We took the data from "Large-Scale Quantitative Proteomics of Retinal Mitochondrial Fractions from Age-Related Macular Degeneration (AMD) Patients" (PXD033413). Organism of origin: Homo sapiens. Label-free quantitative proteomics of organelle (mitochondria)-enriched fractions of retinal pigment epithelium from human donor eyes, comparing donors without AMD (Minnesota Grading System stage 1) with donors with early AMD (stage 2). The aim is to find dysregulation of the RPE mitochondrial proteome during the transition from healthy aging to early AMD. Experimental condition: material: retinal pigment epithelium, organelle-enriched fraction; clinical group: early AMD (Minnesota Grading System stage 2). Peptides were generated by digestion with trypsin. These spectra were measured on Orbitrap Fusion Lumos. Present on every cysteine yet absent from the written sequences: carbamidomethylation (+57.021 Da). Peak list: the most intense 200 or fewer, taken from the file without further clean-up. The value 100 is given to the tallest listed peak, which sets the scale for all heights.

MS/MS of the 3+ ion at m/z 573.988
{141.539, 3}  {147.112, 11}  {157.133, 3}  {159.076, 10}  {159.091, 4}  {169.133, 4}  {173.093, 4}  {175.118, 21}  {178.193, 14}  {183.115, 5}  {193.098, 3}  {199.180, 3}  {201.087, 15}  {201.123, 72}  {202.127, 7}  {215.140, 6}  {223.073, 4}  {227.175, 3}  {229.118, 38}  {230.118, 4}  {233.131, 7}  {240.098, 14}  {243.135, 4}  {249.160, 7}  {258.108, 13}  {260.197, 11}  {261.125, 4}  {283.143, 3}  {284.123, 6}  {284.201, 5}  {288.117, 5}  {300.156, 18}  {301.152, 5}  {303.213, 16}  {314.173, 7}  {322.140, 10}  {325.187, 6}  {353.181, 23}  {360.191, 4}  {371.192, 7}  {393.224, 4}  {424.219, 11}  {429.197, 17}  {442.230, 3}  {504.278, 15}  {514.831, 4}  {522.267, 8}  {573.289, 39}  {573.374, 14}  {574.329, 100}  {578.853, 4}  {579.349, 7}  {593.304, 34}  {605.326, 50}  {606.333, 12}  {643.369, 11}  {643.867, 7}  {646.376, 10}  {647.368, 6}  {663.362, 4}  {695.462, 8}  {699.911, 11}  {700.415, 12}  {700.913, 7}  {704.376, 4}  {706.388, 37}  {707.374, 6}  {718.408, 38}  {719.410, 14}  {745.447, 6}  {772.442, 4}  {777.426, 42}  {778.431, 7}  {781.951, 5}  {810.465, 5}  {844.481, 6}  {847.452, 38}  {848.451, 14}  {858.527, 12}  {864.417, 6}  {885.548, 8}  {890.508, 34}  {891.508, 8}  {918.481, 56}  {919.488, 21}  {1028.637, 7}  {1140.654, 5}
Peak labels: y1 = 147.112 | y2 = 260.197 | y5 = 646.376 | y6 = 745.447 | y7 = 858.527 | y9 = 1028.637 | y10^2+ = 578.853 | y11^2+ = 643.369 | y12^2+ = 699.911 | b2 = 159.076 | b3 = 322.140 | y13-H2O^2+ = 772.442 | y11^2+ iso1 = 643.867 | y12^2+ iso1 = 700.415 | y12^2+ iso2 = 700.913
Proposed peptides:
#1 TGYLEQGLLVKEELK: highly likely
Modifications: none
Cleavages seen: 10 of 14
Taxon: Homo sapiens
Residues whose order the peaks leave open: T1-G2, G7-L8, K11-E13
Probably mixed in: EQLAIAEFAR, charge 2, m/z 574.31; its peaks: y1 = 175.118 | b2 = 258.108 | b3 = 371.192 | y3 = 393.224 | b4 = 442.230 | y4 = 522.267 | y5 = 593.304 | y6 = 706.388 | y7 = 777.426 | y8 = 890.508